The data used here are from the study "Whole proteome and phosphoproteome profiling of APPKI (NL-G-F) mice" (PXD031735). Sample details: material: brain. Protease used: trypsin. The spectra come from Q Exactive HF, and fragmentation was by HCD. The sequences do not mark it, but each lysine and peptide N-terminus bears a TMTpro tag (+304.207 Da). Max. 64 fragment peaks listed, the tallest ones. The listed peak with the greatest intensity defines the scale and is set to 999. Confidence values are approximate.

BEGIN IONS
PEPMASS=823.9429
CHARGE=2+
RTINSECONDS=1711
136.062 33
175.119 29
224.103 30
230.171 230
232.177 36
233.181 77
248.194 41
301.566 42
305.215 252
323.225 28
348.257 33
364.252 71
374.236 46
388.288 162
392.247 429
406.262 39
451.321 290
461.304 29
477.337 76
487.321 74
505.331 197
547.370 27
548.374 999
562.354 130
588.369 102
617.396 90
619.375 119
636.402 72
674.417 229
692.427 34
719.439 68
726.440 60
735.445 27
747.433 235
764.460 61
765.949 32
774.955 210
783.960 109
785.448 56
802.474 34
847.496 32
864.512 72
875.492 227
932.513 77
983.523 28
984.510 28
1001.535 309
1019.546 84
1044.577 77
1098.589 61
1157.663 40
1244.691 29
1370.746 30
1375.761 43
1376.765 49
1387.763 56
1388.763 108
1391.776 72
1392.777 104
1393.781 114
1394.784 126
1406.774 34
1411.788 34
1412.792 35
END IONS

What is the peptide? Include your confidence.
SLGGQQGS(ph)PK
Confidence: high, 99%

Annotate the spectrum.
305.215: tag ion
364.252: a1+
392.247: b1+
451.321: y1+
477.337: a2+
487.321: b2-H2O+
505.331: b2+
548.374: y2+
562.354: b3+
617.396: y3-H3PO4+
619.375: b4+
674.417: y4-H3PO4+
719.439: a5+
747.433: b5+
774.955: precursor-H3PO4++
802.474: y5-H3PO4+
847.496: a6+
875.492: b6+
932.513: b7+
1001.535: b8-H3PO4+
1044.577: y8-H3PO4+
1098.589: b9-H3PO4+
1157.663: y9-H3PO4+

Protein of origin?
IQ motif and SEC7 domain-containing protein 1 (Iqsec1, Q8R0S2), residues 408 to 417.

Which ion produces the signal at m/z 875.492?
That's b6+ at m/z 875.492, in other words the first 6 residues (SLGGQQ), charge 1+.

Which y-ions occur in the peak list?
y1 and y2.

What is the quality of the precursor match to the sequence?
Since the calculated m/z is 823.9416, the error works out to +1.6 ppm.